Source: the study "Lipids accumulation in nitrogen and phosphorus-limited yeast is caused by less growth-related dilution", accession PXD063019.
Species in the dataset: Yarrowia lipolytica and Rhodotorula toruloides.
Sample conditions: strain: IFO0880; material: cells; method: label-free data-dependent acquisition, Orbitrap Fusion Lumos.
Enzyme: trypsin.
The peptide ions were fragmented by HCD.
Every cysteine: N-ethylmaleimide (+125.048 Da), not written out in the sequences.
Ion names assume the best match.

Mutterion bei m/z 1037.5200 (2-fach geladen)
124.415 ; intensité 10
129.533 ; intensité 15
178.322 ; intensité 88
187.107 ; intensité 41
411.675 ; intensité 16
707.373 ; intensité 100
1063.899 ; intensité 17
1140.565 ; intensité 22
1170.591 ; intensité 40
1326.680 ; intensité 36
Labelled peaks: 187.107: y2 +PA | 707.373: y8 | 1170.591: y12 | 1326.680: y14 +GV
Best candidate: EMSTSLVGVMGFKPPPSAAPA
Estimated confidence: 60%